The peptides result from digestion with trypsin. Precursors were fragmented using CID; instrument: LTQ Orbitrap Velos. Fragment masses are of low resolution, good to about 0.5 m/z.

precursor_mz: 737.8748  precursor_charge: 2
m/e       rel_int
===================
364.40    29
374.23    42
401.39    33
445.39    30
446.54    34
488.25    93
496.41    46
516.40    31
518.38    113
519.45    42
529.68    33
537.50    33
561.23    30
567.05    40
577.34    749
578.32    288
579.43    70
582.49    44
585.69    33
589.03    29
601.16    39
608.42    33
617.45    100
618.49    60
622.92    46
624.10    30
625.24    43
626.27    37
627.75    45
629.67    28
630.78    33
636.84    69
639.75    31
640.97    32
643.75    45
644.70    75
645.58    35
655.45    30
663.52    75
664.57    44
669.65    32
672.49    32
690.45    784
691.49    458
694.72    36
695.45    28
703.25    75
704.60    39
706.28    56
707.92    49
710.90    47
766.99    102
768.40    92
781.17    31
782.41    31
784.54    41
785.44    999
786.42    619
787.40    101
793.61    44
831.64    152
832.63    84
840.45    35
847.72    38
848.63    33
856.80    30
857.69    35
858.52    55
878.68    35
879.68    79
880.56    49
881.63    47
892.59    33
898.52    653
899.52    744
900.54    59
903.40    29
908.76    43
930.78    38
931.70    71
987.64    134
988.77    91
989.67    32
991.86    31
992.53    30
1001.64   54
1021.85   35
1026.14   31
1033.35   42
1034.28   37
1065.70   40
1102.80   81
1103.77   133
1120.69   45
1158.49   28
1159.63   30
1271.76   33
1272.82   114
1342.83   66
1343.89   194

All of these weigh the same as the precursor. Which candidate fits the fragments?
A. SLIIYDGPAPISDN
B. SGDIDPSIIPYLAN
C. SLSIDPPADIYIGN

B (SGDIDPSIIPYLAN).

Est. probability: 99%
Peaks accounted for: y5+ = 577.34, y6+ = 690.45, y9+ = 987.64, y10+ = 1102.80, b5+ = 488.25, b8+ = 785.44, b9+ = 898.52, b12+ = 1271.76, b13+ = 1342.83, b8-NH3+ = 768.40, y5+ iso1 = 578.32, y6+ iso1 = 691.49, b8+ iso1 = 786.42, y9+ iso1 = 988.77